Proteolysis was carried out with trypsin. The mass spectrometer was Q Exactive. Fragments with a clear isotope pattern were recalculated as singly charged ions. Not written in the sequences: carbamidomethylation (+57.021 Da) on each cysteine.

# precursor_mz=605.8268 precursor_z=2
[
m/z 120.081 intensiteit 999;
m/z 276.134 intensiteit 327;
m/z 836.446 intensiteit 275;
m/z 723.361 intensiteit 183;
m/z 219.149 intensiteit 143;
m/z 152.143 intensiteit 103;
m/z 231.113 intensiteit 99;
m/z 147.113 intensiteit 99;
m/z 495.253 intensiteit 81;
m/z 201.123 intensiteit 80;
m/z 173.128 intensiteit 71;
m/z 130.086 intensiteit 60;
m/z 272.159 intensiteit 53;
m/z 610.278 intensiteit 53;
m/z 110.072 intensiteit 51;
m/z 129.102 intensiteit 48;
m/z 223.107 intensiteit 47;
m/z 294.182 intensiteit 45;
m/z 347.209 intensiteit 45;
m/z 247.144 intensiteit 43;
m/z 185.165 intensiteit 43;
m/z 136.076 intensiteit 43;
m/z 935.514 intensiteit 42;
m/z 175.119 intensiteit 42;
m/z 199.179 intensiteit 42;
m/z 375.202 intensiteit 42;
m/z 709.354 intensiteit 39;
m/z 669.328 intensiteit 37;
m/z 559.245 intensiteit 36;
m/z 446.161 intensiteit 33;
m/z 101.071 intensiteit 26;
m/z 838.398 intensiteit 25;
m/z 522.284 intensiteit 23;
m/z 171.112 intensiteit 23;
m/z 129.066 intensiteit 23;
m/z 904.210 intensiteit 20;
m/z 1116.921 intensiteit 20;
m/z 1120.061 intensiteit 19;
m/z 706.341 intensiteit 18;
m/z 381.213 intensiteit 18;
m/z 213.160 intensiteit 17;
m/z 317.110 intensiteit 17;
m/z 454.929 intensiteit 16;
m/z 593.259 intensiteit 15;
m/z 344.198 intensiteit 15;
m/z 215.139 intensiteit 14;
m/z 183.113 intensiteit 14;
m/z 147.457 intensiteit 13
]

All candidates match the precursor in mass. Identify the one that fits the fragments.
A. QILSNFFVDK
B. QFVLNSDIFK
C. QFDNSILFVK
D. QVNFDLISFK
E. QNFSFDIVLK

B
How many b and y ions does each candidate match? 1 for A, 8 for B, 3 for C, 3 for D and 1 for E.

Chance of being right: 0.99
Assigned peaks: 101.071 a1 | 120.081 Imm-F | 129.102 y1-H2O | 130.086 y1-NH3 | 147.113 y1 | 185.165 internal-VL-CO | 213.160 internal-VL | 219.149 internal-FV-CO | 247.144 internal-FV | 276.134 b2 | 294.182 y2 | 317.110 internal-NSD | 347.209 a3 | 375.202 b3 | 522.284 y4 | 706.341 y6-NH3 | 723.361 y6 | 836.446 y7 | 935.514 y8